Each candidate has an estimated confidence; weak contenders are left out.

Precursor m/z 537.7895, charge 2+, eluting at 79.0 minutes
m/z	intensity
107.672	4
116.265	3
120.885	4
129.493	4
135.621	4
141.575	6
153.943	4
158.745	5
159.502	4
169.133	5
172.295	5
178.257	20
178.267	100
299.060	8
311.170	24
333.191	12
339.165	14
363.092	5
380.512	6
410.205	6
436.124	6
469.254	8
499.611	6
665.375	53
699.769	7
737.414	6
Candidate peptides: {"(-17.03)-QNIAPVFFR": "90%"}
Modifications: cyclisation to pyroglutamate on the N-terminus
Theoretical neutral mass: 1073.5658 Da
Share of listed intensity explained: 35%
Protein match: 3-hydroxyisobutyryl-CoA hydrolase (HIBCH, A0A8I5R046)
Observed mass: 1073.564 Da
Peak assignments:
y5	665.375
a3	311.170
b3	339.165
y5 2+	333.191
y3	469.254
b4	410.205

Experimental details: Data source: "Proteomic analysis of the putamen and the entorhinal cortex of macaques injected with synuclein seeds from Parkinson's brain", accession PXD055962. Putamen and entorhinal cortex patches lysed in RIPA; 5 µg protein short SDS-PAGE, in-gel trypsin digestion, peptide extraction; label-free LC-MS/MS on Orbitrap Fusion Lumos. Experimental condition: organism: Papio (baboon). Digestion enzyme: trypsin. Data were collected with HCD fragmentation on Orbitrap Fusion Lumos.